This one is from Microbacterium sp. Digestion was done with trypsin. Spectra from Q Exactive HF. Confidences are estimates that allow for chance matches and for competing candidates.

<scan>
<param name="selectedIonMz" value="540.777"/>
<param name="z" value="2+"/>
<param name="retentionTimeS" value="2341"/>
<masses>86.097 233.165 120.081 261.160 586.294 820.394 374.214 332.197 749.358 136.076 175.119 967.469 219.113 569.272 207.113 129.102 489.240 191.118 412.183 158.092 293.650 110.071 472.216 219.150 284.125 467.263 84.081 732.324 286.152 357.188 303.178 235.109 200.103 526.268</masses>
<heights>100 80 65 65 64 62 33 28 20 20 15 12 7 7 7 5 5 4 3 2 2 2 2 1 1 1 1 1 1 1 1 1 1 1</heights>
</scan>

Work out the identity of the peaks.
175.119 -> y1 +R, 303.178 -> y2 +Q, 374.214 -> y3 +A, 489.240 -> y4 +D, 586.294 -> y5 +P, 293.650 -> y5++, 749.358 -> y6 +Y, 820.394 -> y7 +A, 967.469 -> y8 +F, 261.160 -> b2 +IF, 332.197 -> b3 +A, 158.092 -> y1-NH3, 286.152 -> y2-NH3, 357.188 -> y3-NH3, 472.216 -> y4-NH3, 569.272 -> y5-NH3, 732.324 -> y6-NH3, 233.165 -> a2, 191.118 -> int FA-CO, 200.103 -> int AQ, 207.113 -> int AY-CO, 219.113 -> int FA, 235.109 -> int AY, 284.125 -> int PDA, 412.183 -> int PDAQ, 86.097 -> L/I immonium, 120.081 -> F immonium, 136.076 -> Y immonium

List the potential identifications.
IFAYPDAQR - very strong, 99%

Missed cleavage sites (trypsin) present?
Count: 0.

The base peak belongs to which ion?
mz=86.097; ion=L/I immonium; description=the immonium ion of leucine or isoleucine

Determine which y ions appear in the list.
y1, y2, y3, y4, y5, y6, y7 and y8.